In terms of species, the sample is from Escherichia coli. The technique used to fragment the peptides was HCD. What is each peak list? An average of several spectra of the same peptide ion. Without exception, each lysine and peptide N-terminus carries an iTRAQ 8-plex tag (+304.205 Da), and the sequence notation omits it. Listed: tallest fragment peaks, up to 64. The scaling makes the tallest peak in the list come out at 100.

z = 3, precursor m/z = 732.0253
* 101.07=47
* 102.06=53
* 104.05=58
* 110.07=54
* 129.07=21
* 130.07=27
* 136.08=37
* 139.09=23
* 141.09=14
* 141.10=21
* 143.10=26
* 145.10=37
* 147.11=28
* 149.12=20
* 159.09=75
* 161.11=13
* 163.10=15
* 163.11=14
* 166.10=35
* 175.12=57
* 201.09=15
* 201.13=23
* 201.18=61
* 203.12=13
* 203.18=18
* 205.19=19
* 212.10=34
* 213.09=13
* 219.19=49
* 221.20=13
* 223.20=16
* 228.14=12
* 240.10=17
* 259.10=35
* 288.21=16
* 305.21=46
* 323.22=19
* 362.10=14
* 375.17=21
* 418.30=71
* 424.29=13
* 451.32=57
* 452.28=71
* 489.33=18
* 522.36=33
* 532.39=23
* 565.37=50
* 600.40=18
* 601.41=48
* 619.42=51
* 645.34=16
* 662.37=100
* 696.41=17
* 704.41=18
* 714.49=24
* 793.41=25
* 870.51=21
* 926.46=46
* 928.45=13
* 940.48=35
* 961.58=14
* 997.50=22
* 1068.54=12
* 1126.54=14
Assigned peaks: 175.12 = y1; 288.21 = y2; 662.37 = y5; 793.41 = y6; 940.48 = y7; 1068.54 = y8; 452.28 = b1; 565.37 = b2; 696.41 = b3; 926.46 = b5; 997.50 = b6; 1126.54 = b7; 645.34 = y5-17; 424.29 = a1; 362.10 = int(MDD); 375.17 = int(PNY); 101.07 = imm(Q); 102.06 = imm(E); 104.05 = imm(M); 136.08 = imm(Y); 305.21 = tag ion
Ranked matches:
1) FIMDDAEQFMPNYLR	99%
PTMs: only the fixed ones
Formula: C92[13C]7H148N23[15N]O28S2
Monoisotopic mass: 2193.0542 Da
Share of listed intensity explained: 39%
Backbone bonds with an ion: 11 of 14
Protein's organism: Escherichia coli